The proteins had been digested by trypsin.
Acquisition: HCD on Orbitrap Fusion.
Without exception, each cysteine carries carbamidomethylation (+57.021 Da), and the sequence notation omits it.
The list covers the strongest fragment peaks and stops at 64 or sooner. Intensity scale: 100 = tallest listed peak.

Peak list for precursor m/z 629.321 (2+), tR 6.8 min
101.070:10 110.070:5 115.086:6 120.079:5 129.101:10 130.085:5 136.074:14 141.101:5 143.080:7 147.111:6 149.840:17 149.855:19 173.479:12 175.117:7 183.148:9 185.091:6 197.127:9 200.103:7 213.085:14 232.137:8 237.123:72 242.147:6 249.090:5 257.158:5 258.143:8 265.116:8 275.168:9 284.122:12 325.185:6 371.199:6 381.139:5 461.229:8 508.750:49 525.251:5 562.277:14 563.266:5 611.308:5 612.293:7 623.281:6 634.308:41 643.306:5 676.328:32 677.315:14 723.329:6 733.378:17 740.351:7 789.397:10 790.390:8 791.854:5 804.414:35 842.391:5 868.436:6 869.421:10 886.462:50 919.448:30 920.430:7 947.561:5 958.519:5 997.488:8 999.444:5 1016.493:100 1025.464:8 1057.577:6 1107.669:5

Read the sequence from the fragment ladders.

With m/z 629.321 and charge 2+, the precursor has a neutral mass of 1256.627 Da.

y ladder, read from the C-terminal end, beginning with water plus a proton (19.018):
y1 175.117: +156.099 = R
y ion 634.308: +459.191 = a gap, not read here
y ion 733.378: +99.070 = V
y ion 804.414: +71.036 = A
y ion 919.448: +115.034 = D
y ion 1016.493: +97.045 = P
What is left from the last y ion to MH+: 241.14 = tentatively L/I + Q, order unknown

b series (read from the N-terminus; start 1.007, a proton):
b2 143.080: +142.073 = tentatively A + A
b3 242.147: +99.067 = V

Together the steps give [gap 142.073]VPDAV[gap 459.191]R, with each open stretch written as its mass.

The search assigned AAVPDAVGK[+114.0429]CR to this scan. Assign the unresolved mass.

142.073 = AA (calculated 142.074)
459.191 = GK[+114.0429]C[+57.0215] (calculated 459.190)
Calculated mass 1256.630 Da; observed 1256.627 Da.

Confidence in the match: high
Explained peaks: 175.117 is y1, 634.308 is y4, 733.378 is y5, 804.414 is y6, 919.448 is y7, 1016.493 is y8, 508.750 is y8^2, 143.080 is b2, 242.147 is b3, 115.086 is a2, 284.122 is internal-PDA